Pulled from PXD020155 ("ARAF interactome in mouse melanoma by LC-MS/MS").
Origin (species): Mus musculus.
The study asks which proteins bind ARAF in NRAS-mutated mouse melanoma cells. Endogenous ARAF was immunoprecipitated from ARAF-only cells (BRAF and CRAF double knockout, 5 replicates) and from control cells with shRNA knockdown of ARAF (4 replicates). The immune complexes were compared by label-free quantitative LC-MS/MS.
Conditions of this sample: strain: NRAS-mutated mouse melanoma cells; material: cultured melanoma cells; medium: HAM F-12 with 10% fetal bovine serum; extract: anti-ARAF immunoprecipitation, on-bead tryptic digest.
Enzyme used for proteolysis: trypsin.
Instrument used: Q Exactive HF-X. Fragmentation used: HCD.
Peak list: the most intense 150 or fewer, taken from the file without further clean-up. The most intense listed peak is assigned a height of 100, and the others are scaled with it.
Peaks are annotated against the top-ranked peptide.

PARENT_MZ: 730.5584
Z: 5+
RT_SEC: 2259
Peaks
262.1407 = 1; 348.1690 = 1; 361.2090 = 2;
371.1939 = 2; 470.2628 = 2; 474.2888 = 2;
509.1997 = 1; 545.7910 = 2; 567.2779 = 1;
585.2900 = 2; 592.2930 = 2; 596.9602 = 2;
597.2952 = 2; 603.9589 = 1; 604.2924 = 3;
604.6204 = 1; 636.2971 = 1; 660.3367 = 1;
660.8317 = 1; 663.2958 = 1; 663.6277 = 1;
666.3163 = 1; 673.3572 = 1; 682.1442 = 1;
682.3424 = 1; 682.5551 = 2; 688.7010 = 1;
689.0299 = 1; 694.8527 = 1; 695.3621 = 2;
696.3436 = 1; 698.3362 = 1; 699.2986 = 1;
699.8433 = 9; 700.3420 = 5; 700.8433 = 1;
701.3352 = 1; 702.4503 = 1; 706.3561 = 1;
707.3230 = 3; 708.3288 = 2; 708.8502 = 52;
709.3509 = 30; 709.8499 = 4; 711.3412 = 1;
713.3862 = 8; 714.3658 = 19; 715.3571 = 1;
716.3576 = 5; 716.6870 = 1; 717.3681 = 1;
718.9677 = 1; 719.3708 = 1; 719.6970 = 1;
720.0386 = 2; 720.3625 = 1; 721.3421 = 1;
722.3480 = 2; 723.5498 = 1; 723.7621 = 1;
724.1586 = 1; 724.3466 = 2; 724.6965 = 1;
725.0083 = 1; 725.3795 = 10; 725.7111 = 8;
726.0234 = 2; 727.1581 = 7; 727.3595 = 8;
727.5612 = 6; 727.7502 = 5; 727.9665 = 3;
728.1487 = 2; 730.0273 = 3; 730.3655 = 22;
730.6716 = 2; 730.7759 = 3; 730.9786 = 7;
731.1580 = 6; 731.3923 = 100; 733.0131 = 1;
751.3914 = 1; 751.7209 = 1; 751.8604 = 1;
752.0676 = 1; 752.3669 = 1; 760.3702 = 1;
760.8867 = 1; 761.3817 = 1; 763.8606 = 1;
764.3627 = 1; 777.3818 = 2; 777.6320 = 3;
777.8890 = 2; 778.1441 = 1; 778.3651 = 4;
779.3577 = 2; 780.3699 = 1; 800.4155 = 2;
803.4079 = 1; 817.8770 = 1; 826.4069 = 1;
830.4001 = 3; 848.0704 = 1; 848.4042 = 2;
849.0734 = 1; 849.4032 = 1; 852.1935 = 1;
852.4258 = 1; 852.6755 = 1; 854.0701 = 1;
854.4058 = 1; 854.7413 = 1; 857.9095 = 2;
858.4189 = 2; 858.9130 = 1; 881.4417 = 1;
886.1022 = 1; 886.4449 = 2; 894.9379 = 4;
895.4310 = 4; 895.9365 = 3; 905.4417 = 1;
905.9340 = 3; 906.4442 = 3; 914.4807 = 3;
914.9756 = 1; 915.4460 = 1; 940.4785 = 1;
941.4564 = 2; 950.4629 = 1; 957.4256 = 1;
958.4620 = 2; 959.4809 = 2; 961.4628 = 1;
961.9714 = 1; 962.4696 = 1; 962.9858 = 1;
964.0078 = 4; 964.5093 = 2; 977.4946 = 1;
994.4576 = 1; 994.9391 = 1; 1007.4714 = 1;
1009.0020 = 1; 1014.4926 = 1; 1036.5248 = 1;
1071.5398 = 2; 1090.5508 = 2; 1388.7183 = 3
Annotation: 262.1407 is y_2, 545.7910 is y_11(2+), 592.2930 is y_6, 596.9602 is y_18(3+), 597.2952 is y_18(3+) 13C, 660.3367 is y_13(2+), 707.3230 is y_7, 708.3288 is y_7 13C, 727.1581 is precursor-NH3(5+), 727.3595 is precursor-NH3(5+) 13C, 727.5612 is precursor-NH3(5+) 13C2, 751.3914 is y_22(3+), 751.7209 is y_22(3+) 13C, 777.3818 is b_23(3+), 778.3651 is y_8, 826.4069 is b_8, 857.9095 is b_17-H2O(2+), 858.4189 is b_17-H2O(2+) 13C, 858.9130 is b_17-H2O(2+) 13C2, 894.9379 is y_18(2+), 906.4442 is y_9, 950.4629 is y_19-NH3(2+), 959.4809 is y_10-H2O, 977.4946 is y_10
Sequence: EDGNKPGKEDGNGVHVVKPGDTVNDIAKAN[+0.9840]GTTADK
Conf.: 90%
Close rivals: n/a
Molecular formula: C151H246N46O59
Intensity explained: 12%
Bonds covered: 11 of 35
Source protein: Immunoglobulin G-binding protein A (spa, P38507)
Residues: 401-436
Species: Staphylococcus aureus